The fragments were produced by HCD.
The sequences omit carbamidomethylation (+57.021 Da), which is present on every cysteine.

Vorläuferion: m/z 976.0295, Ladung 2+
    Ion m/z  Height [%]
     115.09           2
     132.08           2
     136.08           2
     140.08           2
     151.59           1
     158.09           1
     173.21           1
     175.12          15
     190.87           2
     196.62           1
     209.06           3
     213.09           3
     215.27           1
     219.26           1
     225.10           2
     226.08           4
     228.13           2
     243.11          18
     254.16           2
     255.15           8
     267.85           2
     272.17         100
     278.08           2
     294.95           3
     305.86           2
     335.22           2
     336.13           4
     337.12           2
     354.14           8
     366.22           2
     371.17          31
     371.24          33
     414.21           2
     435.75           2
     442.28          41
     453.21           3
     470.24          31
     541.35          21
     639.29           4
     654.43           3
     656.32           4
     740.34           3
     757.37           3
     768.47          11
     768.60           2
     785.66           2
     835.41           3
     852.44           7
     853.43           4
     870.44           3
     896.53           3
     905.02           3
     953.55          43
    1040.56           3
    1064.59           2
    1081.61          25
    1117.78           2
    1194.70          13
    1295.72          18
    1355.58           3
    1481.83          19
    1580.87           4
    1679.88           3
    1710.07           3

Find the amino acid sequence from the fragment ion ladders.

The precursor at m/z 976.0295, charge 2+, has a neutral mass of 1950.044 Da.

y series | from C-terminus | start H2O + H+ (19.018):
y1 175.12: +156.10 = R
y2 272.17: +97.05 = P
y3 371.24: +99.07 = V
y4 442.28: +71.04 = A
y5 541.35: +99.07 = V
y6 654.43: +113.08 = L/I
y7 768.47: +114.04 = N
y8 896.53: +128.06 = Q
y9 953.55: +57.02 = G
y10 1081.61: +128.06 = Q
y11 1194.70: +113.09 = L/I
y13 1481.83: +287.13 = a gap, perhaps M + R, or T + W
Gap from the last y ion to MH+: 469.22 = unidentified residues

Starting from a proton (1.007), the b series reads from the N-terminus:
b2 243.11: +242.10 = a gap, perhaps N + Q
b3 371.17: +128.06 = Q
b4 470.24: +99.07 = V
b5 656.32: +186.08 = W
b6 757.37: +101.05 = T
b7 870.44: +113.07 = L/I
b? 1679.88: +809.44 = unidentified residues
End of the b ladder to MH+ - H2O: 253.16 = a gap, perhaps P + R

Putting the steps together: [gap 242.10]QVWTLQGQNLVAVPR. This is not a full sequence. L stands for leucine or isoleucine, which have the same mass.

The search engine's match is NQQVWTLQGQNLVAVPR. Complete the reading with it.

NQ accounts for the 242.10 gap (calc. 242.102).
Whole peptide: calculated 1950.044 Da, measured 1950.044.

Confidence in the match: high, 99%
Identified fragments: 272.17 y2 | 953.55 y9 | 442.28 y4 | 371.24 y3 | 371.17 b3 | 470.24 b4 | 1081.61 y10 | 541.35 y5 | 1481.83 y13 | 243.11 b2 | 175.12 y1 | 1194.70 y11 | 768.47 y7 | 354.14 b3-NH3 | 255.15 y2-NH3 | 852.44 b7-H2O | 639.29 b5-NH3 | 226.08 b2-NH3 | 656.32 b5 | 853.43 b7-NH3 | 896.53 y8 | 757.37 b6 | 1679.88 b15 | 654.43 y6 | 870.44 b7 | 453.21 b4-NH3 | 740.34 b6-NH3 | 1064.59 y10-NH3 | 414.21 internal QVW | 228.13 internal QV | 225.10 b2-H2O | 254.16 y2-H2O | 158.09 y1-NH3